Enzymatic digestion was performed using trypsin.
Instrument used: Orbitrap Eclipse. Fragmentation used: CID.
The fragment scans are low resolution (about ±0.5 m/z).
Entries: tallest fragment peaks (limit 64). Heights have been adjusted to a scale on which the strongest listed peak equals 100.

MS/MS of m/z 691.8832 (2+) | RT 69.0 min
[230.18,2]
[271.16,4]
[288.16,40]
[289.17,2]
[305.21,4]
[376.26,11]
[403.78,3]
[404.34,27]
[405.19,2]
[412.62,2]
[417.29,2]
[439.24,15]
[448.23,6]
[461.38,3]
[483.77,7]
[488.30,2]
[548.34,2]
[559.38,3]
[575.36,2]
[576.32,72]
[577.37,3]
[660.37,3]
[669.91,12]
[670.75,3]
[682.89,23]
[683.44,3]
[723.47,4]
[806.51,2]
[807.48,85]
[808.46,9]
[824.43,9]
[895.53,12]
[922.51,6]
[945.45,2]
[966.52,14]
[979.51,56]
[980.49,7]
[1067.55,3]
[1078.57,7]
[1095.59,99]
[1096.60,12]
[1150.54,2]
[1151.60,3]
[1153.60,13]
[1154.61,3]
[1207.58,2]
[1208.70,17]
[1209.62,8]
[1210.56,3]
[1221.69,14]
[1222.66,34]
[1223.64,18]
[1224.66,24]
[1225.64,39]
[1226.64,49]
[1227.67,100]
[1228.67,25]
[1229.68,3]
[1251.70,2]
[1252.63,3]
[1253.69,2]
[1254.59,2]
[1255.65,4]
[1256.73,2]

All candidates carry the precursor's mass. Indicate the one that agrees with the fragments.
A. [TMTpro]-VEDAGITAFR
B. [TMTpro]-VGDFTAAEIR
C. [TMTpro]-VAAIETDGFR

Choice B, [TMTpro]-VGDFTAAEIR. Ion matches (b and y): 3 for A, 17 for B and 3 for C.

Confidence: near certain, 99%
Peaks accounted for: b8 at 1095.59, y7 at 807.48, b3 at 576.32, y9 at 979.51, y2 at 288.16, b1 at 404.34, parent-H2O 2+ at 682.89, b9 at 1208.70, b7 at 966.52, b6 at 895.53, b8 13C at 1096.60, a1 at 376.26, y7 13C at 808.46, b5 at 824.43, b9 13C at 1209.62, b8-NH3 at 1078.57, y9 13C at 980.49, y8 at 922.51, b4 at 723.47, y5 at 559.38, y6 at 660.37, a8 at 1067.55, b2 at 461.38, b3 13C at 577.37, y3 at 417.29, y4 at 488.30, a3 at 548.34, b5-H2O at 806.51, b1 13C at 405.19